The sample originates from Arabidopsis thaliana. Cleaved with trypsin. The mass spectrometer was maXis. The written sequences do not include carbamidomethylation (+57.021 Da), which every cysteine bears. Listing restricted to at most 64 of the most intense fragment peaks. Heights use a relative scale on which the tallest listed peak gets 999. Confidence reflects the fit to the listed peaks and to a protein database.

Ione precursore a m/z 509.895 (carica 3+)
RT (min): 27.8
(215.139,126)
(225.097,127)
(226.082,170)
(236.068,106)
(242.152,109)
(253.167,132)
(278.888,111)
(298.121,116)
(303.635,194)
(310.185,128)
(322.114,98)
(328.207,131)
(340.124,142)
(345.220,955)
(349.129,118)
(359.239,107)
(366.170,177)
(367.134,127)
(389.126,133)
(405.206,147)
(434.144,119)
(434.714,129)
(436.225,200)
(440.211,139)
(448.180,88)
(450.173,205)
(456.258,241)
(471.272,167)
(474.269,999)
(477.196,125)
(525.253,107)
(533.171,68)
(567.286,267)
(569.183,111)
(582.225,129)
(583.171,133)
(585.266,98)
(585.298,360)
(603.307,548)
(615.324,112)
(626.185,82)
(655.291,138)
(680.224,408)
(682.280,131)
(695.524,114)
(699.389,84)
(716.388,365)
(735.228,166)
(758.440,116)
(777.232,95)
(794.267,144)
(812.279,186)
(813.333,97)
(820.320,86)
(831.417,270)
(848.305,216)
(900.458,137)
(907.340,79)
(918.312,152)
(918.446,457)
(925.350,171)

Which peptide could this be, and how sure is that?
DQNDHSDLEEGIR (confident, 98%)

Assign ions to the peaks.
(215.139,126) ?
(225.097,127) internal-HS
(226.082,170) b2-H2O
(236.068,106) ?
(242.152,109) ?
(253.167,132) ?
(278.888,111) ?
(298.121,116) ?
(303.635,194) ?
(310.185,128) ?
(322.114,98) ?
(328.207,131) ?
(340.124,142) b3-H2O
(345.220,955) y3
(349.129,118) b6^2
(359.239,107) ?
(366.170,177) ?
(367.134,127) internal-NDH
(389.126,133) ?
(405.206,147) ?
(434.144,119) ?
(434.714,129) ?
(436.225,200) ?
(440.211,139) ?
(448.180,88) ?
(450.173,205) ?
(456.258,241) y4-H2O
(471.272,167) ?
(474.269,999) y4
(477.196,125) ?
(525.253,107) ?
(533.171,68) ?
(567.286,267) ?
(569.183,111) ?
(582.225,129) ?
(583.171,133) ?
(585.266,98) ?
(585.298,360) y5-H2O
(603.307,548) y5
(615.324,112) ?
(626.185,82) ?
(655.291,138) ?
(680.224,408) b6-NH3
(682.280,131) ?
(695.524,114) ?
(699.389,84) ?
(716.388,365) y6
(735.228,166) ?
(758.440,116) ?
(777.232,95) ?
(794.267,144) b7-H2O
(812.279,186) b7
(813.333,97) ?
(820.320,86) ?
(831.417,270) y7
(848.305,216) ?
(900.458,137) ?
(907.340,79) b8-H2O
(918.312,152) ?
(918.446,457) y8
(925.350,171) b8

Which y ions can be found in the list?
y3, y4, y5, y6, y7 and y8.